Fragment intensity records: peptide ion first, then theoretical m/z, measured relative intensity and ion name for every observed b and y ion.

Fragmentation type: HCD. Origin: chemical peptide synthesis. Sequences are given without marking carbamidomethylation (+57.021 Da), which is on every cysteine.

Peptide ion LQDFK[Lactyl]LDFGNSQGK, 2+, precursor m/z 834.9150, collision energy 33
* mz[147.11]=256 (y1)
* mz[204.13]=228 (y2)
* mz[242.15]=999 (b2)
* mz[332.19]=146 (y3)
* mz[357.18]=670 (b3)
* mz[369.18]=45 (y7^2)
* mz[419.22]=274 (y4)
* mz[504.25]=77 (b4)
* mz[533.27]=129 (y5)
* mz[590.29]=534 (y6)
* mz[704.36]=100 (b5)
* mz[737.36]=560 (y7)
* mz[852.38]=734 (y8)
* mz[965.47]=911 (y9)
* mz[1165.58]=446 (y10)
* mz[1312.65]=173 (y11)
* mz[1427.68]=452 (y12)

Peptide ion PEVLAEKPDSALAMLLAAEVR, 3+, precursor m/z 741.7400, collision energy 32
* mz[175.12]=170 (y1)
* mz[227.10]=579 (b2)
* mz[274.19]=310 (y2)
* mz[326.17]=490 (b3)
* mz[403.23]=80 (y3)
* mz[439.26]=210 (b4)
* mz[474.27]=360 (y4)
* mz[510.29]=110 (b5)
* mz[545.30]=869 (y5)
* mz[569.29]=100 (b11^2)
* mz[625.83]=150 (b12^2)
* mz[639.33]=370 (b6)
* mz[658.39]=999 (y6)
* mz[661.35]=280 (b13^2)
* mz[726.87]=90 (b14^2)
* mz[728.90]=30 (y14^2)
* mz[767.43]=100 (b7)
* mz[771.47]=649 (y7)
* mz[783.42]=30 (b15^2)
* mz[792.94]=50 (y15^2)
* mz[857.46]=30 (y16^2)
* mz[892.98]=40 (y17^2)
* mz[902.51]=539 (y8)
* mz[949.52]=90 (y18^2)
* mz[973.55]=480 (y9)
* mz[979.51]=40 (b9)
* mz[999.06]=60 (y19^2)
* mz[1063.58]=50 (y20^2)
* mz[1066.54]=30 (b10)
* mz[1086.63]=120 (y10)
* mz[1137.58]=140 (b11)
* mz[1157.67]=40 (y11)
* mz[1244.70]=50 (y12)
* mz[1250.66]=70 (b12)
* mz[1321.70]=170 (b13)
* mz[1452.74]=70 (b14)
* mz[1456.78]=300 (y14)

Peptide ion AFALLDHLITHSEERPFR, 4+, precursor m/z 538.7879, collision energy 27
* mz[219.11]=150 (b2)
* mz[290.15]=60 (b3)
* mz[352.70]=30 (y5^2)
* mz[403.23]=10 (b4)
* mz[507.94]=50 (y12^3)
* mz[529.26]=10 (y8^2)
* mz[546.28]=50 (y13^3)
* mz[579.79]=40 (y9^2)
* mz[583.97]=160 (y14^3)
* mz[621.67]=240 (y15^3)
* mz[636.33]=70 (y10^2)
* mz[645.35]=999 (y16^3)
* mz[692.87]=40 (y11^2)
* mz[694.37]=100 (y17^3)
* mz[761.40]=30 (y12^2)
* mz[818.91]=40 (y13^2)
* mz[875.46]=20 (y14^2)

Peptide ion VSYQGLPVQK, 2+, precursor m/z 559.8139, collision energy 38
* mz[147.11]=70 (y1)
* mz[187.11]=110 (b2)
* mz[275.17]=220 (y2)
* mz[374.24]=60 (y3)
* mz[471.29]=999 (y4)
* mz[584.38]=60 (y5)
* mz[641.40]=350 (y6)
* mz[769.46]=80 (y7)
* mz[932.52]=50 (y8)
* mz[1019.55]=60 (y9)